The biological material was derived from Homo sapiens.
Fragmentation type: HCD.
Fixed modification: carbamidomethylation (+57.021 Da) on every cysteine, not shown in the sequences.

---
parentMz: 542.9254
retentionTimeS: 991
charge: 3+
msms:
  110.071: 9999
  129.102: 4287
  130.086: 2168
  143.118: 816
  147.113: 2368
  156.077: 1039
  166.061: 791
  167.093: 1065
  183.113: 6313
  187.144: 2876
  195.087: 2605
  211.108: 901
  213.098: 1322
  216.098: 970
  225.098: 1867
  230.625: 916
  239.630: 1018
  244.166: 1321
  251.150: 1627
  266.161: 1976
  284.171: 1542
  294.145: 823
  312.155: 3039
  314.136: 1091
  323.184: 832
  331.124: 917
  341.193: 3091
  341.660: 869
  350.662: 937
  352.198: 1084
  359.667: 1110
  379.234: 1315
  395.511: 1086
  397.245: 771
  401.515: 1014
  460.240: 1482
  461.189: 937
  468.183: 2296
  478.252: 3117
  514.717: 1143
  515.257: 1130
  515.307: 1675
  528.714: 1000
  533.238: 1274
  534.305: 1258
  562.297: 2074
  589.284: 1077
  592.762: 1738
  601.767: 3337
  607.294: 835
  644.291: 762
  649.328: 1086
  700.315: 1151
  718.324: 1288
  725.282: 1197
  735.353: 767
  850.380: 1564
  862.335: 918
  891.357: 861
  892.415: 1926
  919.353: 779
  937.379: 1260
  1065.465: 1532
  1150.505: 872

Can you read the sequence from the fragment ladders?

Precursor neutral mass is 1625.754 Da (m/z 542.9254, charge state 3+).

For the y series, read from the C-terminus and start from water plus a proton (19.018):
y1 147.113: +128.095 = K
y2 284.171: +137.058 = H
y3 341.193: +57.022 = G
y4 478.252: +137.059 = H
y5 607.294: +129.042 = E
y6 735.353: +128.059 = Q
y7 850.380: +115.027 = D
y9 1065.465: +215.085 = a gap that fits N + T, or Q + S (order open)
Going from the last y ion to the whole peptide (MH+): 561.30 = residues not identified by this step

With a proton (1.007) as the starting point, the b ladder from the N-terminus reads:
b(n) 211.108: +210.101 = residues not identified by this step
b(n) 312.155: +101.047 = T
b(n) 562.297: +250.142 = a gap that fits H + L/I (order open)
b(n) 649.328: +87.031 = S
b(n) 892.415: +243.087 = a gap that fits D + Q, or E + N, or G + W (order open)

Given the precursor mass, the b ion at 649.328 and the y ion at 850.380 break bonds that are 128.06 apart: Q

Sequence with mass gaps: (210.101 Da)T(250.142 Da)SQDQEHGHK.

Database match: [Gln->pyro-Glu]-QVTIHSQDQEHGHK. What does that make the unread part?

[Gln->pyro-Glu]-QV weighs 210.100, for the gap of 210.101.
IH weighs 250.143, for the gap of 250.142.
Total: 1625.755 Da calculated, 1625.754 Da from the precursor.

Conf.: secure, 99%
Matched peaks: 110.071 = imm. H | 129.102 = y1-H2O | 130.086 = y1-NH3 | 147.113 = y1 | 167.093 = int(HG-CO) | 183.113 = a2 | 195.087 = int(HG) | 211.108 = b2 | 216.098 = int(SQ) | 225.098 = int(HS) | 239.630 = y4++ | 251.150 = int(IH) | 266.161 = y2-H2O | 284.171 = y2 | 294.145 = b3-H2O | 312.155 = b3 | 323.184 = y3-H2O | 331.124 = int(SQD) | 341.193 = y3 | 352.198 = int(TIH) | 359.667 = y6-NH3++ | 460.240 = y4-H2O | 461.189 = int(EHGH) | 468.183 = int(HSQD) | 478.252 = y4 | 533.238 = y9++ | 534.305 = a5 | 562.297 = b5 | 589.284 = y5-H2O | 592.762 = y10-H2O++ | 601.767 = y10++ | 607.294 = y5 | 649.328 = b6 | 700.315 = y12-NH3++ | 718.324 = y6-NH3 | 735.353 = y6 | 850.380 = y7 | 892.415 = b8 | 1065.465 = y9